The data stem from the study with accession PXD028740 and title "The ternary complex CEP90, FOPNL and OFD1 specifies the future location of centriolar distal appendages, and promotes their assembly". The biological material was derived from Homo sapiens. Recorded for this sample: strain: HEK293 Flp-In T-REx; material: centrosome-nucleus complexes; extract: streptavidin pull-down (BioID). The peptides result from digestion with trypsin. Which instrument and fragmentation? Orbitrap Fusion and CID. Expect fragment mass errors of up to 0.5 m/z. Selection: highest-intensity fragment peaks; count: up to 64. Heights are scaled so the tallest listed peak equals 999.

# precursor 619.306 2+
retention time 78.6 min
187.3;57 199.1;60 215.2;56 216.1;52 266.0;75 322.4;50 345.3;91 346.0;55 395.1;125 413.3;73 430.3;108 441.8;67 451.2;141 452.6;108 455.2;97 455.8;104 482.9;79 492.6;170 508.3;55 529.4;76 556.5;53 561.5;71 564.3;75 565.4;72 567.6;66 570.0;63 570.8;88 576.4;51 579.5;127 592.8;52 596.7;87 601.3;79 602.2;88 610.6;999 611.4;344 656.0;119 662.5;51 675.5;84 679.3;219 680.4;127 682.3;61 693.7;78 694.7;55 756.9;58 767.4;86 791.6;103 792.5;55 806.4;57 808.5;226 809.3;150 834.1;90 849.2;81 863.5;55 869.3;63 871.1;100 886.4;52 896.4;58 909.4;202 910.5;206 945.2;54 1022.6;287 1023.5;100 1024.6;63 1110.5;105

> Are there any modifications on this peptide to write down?
None.

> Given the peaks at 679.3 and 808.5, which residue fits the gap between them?
The gap is 129.2, which matches glutamate (E), residue mass 129.0.

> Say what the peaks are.
199.1: b2-NH3+
216.1: b2+
413.3: b4-NH3+
430.3: b4+
451.2: y3+
455.2: y7++
564.3: y4+
610.6: p-H2O++
679.3: y5+
680.4: y5+ isotope
808.5: y6+
809.3: y6+ isotope
909.4: y7+
1022.6: y8+
1023.5: y8+ isotope

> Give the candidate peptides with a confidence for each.
QSLTEDLEFR
Confidence: 99%

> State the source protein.
Lamin-B1 (LMNB1, P20700), residues 199 to 208.

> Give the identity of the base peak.
At m/z 610.6: p-H2O++, corresponding to the whole peptide after loss of water.